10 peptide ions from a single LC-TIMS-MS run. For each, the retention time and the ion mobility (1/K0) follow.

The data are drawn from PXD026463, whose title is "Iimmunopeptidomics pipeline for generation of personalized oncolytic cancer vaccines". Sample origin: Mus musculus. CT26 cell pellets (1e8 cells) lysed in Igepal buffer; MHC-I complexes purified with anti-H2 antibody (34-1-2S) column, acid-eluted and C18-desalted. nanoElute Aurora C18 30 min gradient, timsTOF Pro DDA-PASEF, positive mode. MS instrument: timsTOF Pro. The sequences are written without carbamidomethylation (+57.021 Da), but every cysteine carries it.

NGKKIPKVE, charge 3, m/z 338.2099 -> 1/K0 0.694, RT 3.9 min
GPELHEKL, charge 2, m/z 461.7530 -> 1/K0 0.841, RT 10.3 min
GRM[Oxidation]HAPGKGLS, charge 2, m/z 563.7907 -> 1/K0 0.898, RT 1.3 min
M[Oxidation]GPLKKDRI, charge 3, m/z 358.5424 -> 1/K0 0.729, RT 9.3 min
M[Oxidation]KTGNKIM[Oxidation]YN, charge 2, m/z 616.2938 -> 1/K0 0.921, RT 3.9 min
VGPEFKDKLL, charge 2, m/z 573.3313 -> 1/K0 0.934, RT 10.8 min
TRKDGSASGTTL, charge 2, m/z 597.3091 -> 1/K0 0.935, RT 3.8 min
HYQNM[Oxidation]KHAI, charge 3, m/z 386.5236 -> 1/K0 0.766, RT 2.8 min
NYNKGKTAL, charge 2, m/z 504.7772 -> 1/K0 0.854, RT 5.8 min
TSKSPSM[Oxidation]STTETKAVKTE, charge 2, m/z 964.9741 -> 1/K0 1.161, RT 3.9 min